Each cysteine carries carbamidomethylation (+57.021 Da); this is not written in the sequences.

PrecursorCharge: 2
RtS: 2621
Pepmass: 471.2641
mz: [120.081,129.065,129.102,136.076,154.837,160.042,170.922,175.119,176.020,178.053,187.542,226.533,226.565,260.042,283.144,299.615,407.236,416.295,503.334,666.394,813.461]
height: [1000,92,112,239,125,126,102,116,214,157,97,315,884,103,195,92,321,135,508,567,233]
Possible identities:
#1 GAFYSIKR, probability 99%
Molecular formula: C44H68N12O11
Calculated monoisotopic mass: 940.5131 Da
Explained intensity: 56%
Backbone bonds with an ion: 5 of 7
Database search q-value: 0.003
Protein: Enolase (eno, A0A1M7RZQ5)
Residues: 424-431
Specificity: one end was not made by the enzyme
Order taken from the database: G1-A2, I6-K7
Peak assignments: 120.081 is Imm-F; 129.065 is b2; 136.076 is Imm-Y; 175.119 is y1; 407.236 is y6 2+; 416.295 is y3; 503.334 is y4; 666.394 is y5; 813.461 is y6

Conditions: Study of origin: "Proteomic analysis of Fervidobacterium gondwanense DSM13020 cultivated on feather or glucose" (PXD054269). Species sampled: Fervidobacterium gondwanense DSM 13020. Recorded for this sample: strain: DSM 13020; genome: CP126501. Digestion: trypsin. Mass spectrometer: Orbitrap Exploris 480.